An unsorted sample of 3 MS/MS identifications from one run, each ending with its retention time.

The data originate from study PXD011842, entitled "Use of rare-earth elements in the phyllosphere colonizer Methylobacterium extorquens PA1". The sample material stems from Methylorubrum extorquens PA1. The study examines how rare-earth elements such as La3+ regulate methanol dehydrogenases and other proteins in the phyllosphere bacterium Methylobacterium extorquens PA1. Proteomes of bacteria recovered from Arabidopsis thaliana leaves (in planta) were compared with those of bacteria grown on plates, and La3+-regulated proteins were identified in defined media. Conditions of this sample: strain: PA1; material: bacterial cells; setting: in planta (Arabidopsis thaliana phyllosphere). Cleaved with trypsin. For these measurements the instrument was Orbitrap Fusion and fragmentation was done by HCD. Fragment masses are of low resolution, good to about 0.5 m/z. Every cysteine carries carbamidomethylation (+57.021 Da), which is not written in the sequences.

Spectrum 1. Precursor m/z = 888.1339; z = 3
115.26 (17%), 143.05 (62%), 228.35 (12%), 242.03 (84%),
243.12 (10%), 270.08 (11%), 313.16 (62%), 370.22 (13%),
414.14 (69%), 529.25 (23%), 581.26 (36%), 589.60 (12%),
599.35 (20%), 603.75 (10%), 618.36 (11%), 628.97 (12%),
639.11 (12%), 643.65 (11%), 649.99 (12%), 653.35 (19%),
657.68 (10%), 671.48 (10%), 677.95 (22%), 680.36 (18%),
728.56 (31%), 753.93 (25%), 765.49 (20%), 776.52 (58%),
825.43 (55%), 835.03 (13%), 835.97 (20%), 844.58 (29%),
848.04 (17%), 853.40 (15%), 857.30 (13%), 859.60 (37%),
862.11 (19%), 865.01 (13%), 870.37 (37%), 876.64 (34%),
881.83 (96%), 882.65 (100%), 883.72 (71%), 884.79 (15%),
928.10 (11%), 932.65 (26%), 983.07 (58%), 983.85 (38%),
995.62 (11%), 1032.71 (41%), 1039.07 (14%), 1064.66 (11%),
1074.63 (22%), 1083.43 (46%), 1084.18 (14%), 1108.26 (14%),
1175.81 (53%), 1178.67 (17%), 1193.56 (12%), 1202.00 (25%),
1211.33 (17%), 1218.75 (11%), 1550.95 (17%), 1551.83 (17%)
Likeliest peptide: [Carbamyl]-VVAGQTVTVDVPVHFVNEDQAPGIK (strong)
Peak labels:
115.26 (17%) (?), 143.05 (62%) (b1), 228.35 (12%) (?), 242.03 (84%) (b2),
243.12 (10%) (?), 270.08 (11%) (?), 313.16 (62%) (b3), 370.22 (13%) (b4),
414.14 (69%) (y4), 529.25 (23%) (?), 581.26 (36%) (b6-H2O), 589.60 (12%) (?),
599.35 (20%) (b6), 603.75 (10%) (?), 618.36 (11%) (?), 628.97 (12%) (?),
639.11 (12%) (?), 643.65 (11%) (?), 649.99 (12%) (?), 653.35 (19%) (?),
657.68 (10%) (?), 671.48 (10%) (?), 677.95 (22%) (y12 2+), 680.36 (18%) (b7-H2O),
728.56 (31%) (y7), 753.93 (25%) (?), 765.49 (20%) (?), 776.52 (58%) (?),
825.43 (55%) (y15 2+), 835.03 (13%) (?), 835.97 (20%) (?), 844.58 (29%) (?),
848.04 (17%) (?), 853.40 (15%) (?), 857.30 (13%) (y8), 859.60 (37%) (?),
862.11 (19%) (?), 865.01 (13%) (?), 870.37 (37%) (?), 876.64 (34%) (?),
881.83 (96%) (?), 882.65 (100%) (?), 883.72 (71%) (?), 884.79 (15%) (?),
928.10 (11%) (?), 932.65 (26%) (y17 2+), 983.07 (58%) (y18 2+), 983.85 (38%) (?),
995.62 (11%) (b10-H2O), 1032.71 (41%) (y19 2+), 1039.07 (14%) (?), 1064.66 (11%) (?),
1074.63 (22%) (?), 1083.43 (46%) (y20 2+), 1084.18 (14%) (?), 1108.26 (14%) (?),
1175.81 (53%) (y22 2+), 1178.67 (17%) (?), 1193.56 (12%) (b23-NH3 2+ or b23-H2O 2+), 1202.00 (25%) (b23 2+ or y23-H2O 2+),
1211.33 (17%) (y23 2+), 1218.75 (11%) (?), 1550.95 (17%) (y14), 1551.83 (17%) (y14 isotope)
RT (min): 87.8

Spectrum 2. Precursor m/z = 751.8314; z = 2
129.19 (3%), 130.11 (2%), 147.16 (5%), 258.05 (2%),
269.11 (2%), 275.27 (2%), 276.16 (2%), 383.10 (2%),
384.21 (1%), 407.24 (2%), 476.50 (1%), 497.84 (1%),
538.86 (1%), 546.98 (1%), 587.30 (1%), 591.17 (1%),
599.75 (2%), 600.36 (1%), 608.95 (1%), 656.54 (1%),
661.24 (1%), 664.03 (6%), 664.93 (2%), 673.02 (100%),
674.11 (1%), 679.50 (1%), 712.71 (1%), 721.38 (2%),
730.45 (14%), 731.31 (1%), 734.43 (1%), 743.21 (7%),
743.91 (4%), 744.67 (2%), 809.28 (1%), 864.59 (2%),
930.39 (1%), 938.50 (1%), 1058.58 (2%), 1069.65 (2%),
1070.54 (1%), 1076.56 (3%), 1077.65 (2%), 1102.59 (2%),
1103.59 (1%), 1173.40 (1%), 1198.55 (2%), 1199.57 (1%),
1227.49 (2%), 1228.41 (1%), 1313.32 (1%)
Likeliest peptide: [Carbamyl]-DPGNPDRETAMEK (strong)
Peak labels:
129.19 (3%) (y1-H2O), 130.11 (2%) (?), 147.16 (5%) (y1), 258.05 (2%) (?),
269.11 (2%) (?), 275.27 (2%) (?), 276.16 (2%) (?), 383.10 (2%) (?),
384.21 (1%) (?), 407.24 (2%) (y3), 476.50 (1%) (?), 497.84 (1%) (?),
538.86 (1%) (?), 546.98 (1%) (?), 587.30 (1%) (?), 591.17 (1%) (?),
599.75 (2%) (?), 600.36 (1%) (?), 608.95 (1%) (?), 656.54 (1%) (?),
661.24 (1%) (?), 664.03 (6%) (y12-H2O 2+), 664.93 (2%) (?), 673.02 (100%) (y12 2+),
674.11 (1%) (?), 679.50 (1%) (?), 712.71 (1%) (?), 721.38 (2%) (?),
730.45 (14%) (?), 731.31 (1%) (?), 734.43 (1%) (?), 743.21 (7%) (?),
743.91 (4%) (?), 744.67 (2%) (?), 809.28 (1%) (?), 864.59 (2%) (y7),
930.39 (1%) (?), 938.50 (1%) (?), 1058.58 (2%) (?), 1069.65 (2%) (?),
1070.54 (1%) (?), 1076.56 (3%) (y9), 1077.65 (2%) (y9 isotope), 1102.59 (2%) (?),
1103.59 (1%) (?), 1173.40 (1%) (?), 1198.55 (2%) (?), 1199.57 (1%) (?),
1227.49 (2%) (?), 1228.41 (1%) (?), 1313.32 (1%) (?)
RT (min): 25.7

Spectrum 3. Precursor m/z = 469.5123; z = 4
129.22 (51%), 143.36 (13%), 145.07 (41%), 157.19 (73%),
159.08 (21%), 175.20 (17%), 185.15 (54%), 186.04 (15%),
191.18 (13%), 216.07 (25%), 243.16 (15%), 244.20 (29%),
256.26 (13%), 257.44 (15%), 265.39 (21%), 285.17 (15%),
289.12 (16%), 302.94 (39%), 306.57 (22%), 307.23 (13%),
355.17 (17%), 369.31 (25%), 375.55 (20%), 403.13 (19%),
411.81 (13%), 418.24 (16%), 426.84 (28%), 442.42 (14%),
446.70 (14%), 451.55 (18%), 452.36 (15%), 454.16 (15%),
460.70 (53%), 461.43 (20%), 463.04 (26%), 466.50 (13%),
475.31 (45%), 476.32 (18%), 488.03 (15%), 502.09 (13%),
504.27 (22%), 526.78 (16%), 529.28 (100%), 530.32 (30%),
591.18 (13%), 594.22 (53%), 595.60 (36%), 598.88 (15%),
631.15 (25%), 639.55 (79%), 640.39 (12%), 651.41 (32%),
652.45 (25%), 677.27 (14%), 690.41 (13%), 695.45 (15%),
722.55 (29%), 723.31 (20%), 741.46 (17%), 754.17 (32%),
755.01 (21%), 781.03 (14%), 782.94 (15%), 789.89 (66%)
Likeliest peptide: IALATQPHAACLVPEKR (very strong)
Peak labels:
129.22 (51%) (?), 143.36 (13%) (?), 145.07 (41%) (?), 157.19 (73%) (a2 or y1-H2O),
159.08 (21%) (?), 175.20 (17%) (y1), 185.15 (54%) (b2), 186.04 (15%) (?),
191.18 (13%) (?), 216.07 (25%) (?), 243.16 (15%) (?), 244.20 (29%) (?),
256.26 (13%) (?), 257.44 (15%) (?), 265.39 (21%) (?), 285.17 (15%) (y2-H2O),
289.12 (16%) (?), 302.94 (39%) (y2), 306.57 (22%) (?), 307.23 (13%) (?),
355.17 (17%) (?), 369.31 (25%) (b4), 375.55 (20%) (?), 403.13 (19%) (?),
411.81 (13%) (?), 418.24 (16%) (?), 426.84 (28%) (?), 442.42 (14%) (?),
446.70 (14%) (?), 451.55 (18%) (?), 452.36 (15%) (?), 454.16 (15%) (?),
460.70 (53%) (?), 461.43 (20%) (?), 463.04 (26%) (?), 466.50 (13%) (?),
475.31 (45%) (?), 476.32 (18%) (?), 488.03 (15%) (b10 2+), 502.09 (13%) (?),
504.27 (22%) (?), 526.78 (16%) (?), 529.28 (100%) (y4), 530.32 (30%) (y4 isotope),
591.18 (13%) (?), 594.22 (53%) (?), 595.60 (36%) (?), 598.88 (15%) (?),
631.15 (25%) (?), 639.55 (79%) (y11 2+), 640.39 (12%) (?), 651.41 (32%) (?),
652.45 (25%) (?), 677.27 (14%) (?), 690.41 (13%) (?), 695.45 (15%) (b7),
722.55 (29%) (b14 2+), 723.31 (20%) (?), 741.46 (17%) (y6), 754.17 (32%) (y13 2+),
755.01 (21%) (?), 781.03 (14%) (?), 782.94 (15%) (?), 789.89 (66%) (y14 2+)
RT (min): 38.1